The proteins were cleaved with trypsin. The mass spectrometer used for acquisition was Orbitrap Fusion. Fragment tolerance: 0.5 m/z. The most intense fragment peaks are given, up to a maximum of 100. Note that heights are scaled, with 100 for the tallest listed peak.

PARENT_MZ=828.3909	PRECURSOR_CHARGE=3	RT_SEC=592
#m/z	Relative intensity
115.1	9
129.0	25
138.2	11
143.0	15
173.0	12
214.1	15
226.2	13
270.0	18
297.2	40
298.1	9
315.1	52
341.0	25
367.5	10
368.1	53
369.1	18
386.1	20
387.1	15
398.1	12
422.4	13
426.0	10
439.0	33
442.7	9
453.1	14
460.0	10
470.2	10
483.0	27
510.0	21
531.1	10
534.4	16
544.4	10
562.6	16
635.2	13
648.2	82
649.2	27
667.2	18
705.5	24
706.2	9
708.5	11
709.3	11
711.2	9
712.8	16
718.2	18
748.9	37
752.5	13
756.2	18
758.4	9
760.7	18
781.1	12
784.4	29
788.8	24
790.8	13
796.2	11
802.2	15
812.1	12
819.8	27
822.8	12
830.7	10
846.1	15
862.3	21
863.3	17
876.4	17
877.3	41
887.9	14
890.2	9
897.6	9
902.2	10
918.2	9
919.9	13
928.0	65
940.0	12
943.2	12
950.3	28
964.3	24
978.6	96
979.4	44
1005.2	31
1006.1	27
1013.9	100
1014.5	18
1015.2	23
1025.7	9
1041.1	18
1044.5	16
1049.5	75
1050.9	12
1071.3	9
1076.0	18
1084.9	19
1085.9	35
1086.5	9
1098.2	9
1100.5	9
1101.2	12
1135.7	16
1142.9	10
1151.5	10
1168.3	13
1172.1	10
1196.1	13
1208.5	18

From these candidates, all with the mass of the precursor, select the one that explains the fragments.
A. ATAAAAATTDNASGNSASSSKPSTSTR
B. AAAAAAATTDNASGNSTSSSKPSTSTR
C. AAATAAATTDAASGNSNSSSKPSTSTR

Choice C (AAATAAATTDAASGNSNSSSKPSTSTR). A count of matched b and y ions gives 15 for A, 10 for B and 21 for C.

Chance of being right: 0.99
Matched peaks: a2 115.1; b2 143.0; b3 214.1; b4-H2O 297.2; b4 315.1; b5-H2O 368.1; b5-H2O isotope 369.1; b5 386.1; y6 648.2; y6 isotope 649.2; y14^2+ 705.5; y15^2+ 748.9; b18-H2O^2+ or y7-H2O 758.4; y16^2+ 784.4; y17^2+ 819.8; y18^2+ 877.3; y19^2+ 928.0; y9 950.3; y20^2+ 978.6; y21^2+ 1013.9; y22^2+ 1049.5; y23^2+ 1084.9; y24^2+ 1135.7; y11 1151.5